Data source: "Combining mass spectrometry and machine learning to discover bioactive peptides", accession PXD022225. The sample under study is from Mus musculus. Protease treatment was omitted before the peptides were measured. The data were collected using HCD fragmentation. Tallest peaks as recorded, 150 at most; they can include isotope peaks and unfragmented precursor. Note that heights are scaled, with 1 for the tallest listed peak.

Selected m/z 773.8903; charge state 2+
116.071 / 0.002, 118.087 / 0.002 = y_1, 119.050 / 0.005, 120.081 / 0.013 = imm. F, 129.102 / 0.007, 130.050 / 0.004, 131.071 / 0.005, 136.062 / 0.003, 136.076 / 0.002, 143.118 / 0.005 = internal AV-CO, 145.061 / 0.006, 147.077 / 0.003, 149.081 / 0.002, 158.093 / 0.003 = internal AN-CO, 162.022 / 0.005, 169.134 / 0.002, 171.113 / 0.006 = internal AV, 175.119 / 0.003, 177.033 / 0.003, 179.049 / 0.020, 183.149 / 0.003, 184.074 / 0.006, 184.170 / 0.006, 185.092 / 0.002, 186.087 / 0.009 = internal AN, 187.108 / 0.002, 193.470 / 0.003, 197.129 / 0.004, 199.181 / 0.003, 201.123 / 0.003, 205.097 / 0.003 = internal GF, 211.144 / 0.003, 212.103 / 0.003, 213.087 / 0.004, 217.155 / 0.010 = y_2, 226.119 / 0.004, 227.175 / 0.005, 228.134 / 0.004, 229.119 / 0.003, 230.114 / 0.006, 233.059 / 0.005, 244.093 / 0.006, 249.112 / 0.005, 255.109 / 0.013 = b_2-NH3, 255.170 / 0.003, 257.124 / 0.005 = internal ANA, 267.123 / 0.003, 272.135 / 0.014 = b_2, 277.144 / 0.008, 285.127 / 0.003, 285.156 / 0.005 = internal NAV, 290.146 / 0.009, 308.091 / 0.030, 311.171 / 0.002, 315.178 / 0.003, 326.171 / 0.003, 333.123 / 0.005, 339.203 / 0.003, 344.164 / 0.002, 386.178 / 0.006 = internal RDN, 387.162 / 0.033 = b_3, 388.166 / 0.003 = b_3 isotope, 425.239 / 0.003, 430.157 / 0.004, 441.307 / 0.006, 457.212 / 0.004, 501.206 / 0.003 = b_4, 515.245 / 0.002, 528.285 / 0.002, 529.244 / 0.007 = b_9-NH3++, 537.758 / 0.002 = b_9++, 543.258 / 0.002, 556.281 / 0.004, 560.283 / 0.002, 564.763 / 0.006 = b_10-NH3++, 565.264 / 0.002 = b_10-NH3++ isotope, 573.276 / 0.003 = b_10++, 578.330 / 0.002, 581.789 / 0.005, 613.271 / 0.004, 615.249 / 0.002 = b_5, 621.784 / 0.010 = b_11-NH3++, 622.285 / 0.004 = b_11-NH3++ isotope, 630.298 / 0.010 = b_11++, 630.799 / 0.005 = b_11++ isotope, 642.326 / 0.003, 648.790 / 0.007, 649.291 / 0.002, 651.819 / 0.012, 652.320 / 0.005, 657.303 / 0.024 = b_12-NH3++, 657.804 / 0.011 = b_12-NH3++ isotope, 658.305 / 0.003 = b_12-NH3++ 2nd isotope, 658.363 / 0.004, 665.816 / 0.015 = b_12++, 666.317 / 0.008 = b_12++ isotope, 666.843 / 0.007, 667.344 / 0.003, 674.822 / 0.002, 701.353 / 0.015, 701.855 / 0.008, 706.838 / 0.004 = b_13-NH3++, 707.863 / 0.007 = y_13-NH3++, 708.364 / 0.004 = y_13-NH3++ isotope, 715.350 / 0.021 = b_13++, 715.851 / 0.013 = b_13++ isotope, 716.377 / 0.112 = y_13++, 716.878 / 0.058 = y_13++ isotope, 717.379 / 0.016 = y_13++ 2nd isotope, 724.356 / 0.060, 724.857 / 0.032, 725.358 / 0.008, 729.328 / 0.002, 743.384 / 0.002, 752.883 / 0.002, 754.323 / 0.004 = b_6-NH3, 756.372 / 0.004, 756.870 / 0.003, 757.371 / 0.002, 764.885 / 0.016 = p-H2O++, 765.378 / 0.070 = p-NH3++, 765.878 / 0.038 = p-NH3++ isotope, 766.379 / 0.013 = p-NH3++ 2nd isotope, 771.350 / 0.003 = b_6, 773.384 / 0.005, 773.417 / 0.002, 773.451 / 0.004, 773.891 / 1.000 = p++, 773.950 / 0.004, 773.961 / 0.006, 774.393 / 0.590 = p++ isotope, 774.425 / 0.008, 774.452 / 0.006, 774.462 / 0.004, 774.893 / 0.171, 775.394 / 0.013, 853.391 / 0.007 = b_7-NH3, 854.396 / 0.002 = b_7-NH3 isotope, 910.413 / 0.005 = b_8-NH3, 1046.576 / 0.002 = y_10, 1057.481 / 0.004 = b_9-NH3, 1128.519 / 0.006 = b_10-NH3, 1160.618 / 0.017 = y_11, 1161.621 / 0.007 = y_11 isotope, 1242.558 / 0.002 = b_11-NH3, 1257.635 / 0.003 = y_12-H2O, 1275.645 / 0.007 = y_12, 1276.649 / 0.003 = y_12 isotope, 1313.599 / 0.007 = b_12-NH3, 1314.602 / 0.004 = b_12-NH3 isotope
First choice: DRDNNRVGFANAVV (0.99)
Share of listed intensity explained: 77%; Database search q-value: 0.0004; Protein match: Cathepsin D (Ctsd, P18242); Location: 396-409; Precursor neutral mass: 1545.766 Da